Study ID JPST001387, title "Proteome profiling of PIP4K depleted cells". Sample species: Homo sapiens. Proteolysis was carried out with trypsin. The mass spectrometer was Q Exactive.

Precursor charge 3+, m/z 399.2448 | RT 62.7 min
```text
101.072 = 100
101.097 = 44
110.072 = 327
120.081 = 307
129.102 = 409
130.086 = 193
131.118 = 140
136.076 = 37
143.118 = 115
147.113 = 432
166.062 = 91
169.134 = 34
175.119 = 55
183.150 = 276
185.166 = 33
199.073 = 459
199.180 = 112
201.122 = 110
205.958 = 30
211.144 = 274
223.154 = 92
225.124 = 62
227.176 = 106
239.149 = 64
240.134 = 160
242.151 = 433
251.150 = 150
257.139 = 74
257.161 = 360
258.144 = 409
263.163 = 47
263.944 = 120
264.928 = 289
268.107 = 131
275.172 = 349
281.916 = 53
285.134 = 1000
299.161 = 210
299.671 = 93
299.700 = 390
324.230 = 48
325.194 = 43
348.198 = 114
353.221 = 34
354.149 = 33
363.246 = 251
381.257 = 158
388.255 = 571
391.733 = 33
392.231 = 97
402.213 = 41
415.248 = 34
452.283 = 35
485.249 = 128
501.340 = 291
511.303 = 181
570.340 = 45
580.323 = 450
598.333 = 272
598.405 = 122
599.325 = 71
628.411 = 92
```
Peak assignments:
- b2, 285.134
- y3, 388.255
- b5-H2O, 580.323
- int IQ, 242.151
- y1, 147.113
- y2-NH3, 258.144
- y1-H2O, 129.102
- y5++, 299.700
- y2-H2O, 257.161
- y2, 275.172
- imm H, 110.072
- imm F, 120.081
- y4, 501.340
- int PL-CO, 183.150
- int PL, 211.144
- b5, 598.333
- y1-NH3, 130.086
- b4, 511.303
- int HL, 251.150
- b6++, 348.198
- int LI-CO, 199.180
- int IS, 201.122
- int LI, 227.176
- imm Q, 101.072
- b5++, 299.671
- int HL-CO, 223.154
- a2, 257.139
- int PLI, 324.230
- a5, 570.340
Leading candidate: FHLISPLIQK, confident
Formula: C58H94N14O13 | Monoisotopic mass: 1194.7125 Da | Matched intensity: 70% | Bonds covered: 7 of 9 | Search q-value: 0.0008 | Species: Homo sapiens | Observed mass: 1194.713 Da